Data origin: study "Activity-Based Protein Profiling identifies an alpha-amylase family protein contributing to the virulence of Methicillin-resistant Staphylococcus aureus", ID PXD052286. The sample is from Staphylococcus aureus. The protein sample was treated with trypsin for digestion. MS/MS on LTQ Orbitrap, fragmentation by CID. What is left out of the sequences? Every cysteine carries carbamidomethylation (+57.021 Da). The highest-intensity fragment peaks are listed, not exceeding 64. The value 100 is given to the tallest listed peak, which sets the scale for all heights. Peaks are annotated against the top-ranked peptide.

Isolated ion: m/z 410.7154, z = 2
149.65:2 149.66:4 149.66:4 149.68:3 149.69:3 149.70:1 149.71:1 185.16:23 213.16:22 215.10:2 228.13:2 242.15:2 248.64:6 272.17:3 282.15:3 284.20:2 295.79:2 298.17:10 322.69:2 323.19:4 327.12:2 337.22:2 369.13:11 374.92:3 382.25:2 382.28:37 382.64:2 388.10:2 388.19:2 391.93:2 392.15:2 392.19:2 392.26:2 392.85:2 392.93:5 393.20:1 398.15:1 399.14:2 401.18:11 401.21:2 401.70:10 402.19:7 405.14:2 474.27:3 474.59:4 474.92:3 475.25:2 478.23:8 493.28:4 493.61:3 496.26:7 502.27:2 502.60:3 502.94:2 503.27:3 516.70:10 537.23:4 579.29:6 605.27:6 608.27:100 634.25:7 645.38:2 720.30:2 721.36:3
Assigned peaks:
y5	537.23
y6	608.27
y7	721.36
b2	213.16
b3	284.20
a2	185.16
internal AEM(+15.99)G	405.14
Sequence: VIAEM(+15.99)GGK
Confidence: 0.75
Measured neutral mass: 819.416 Da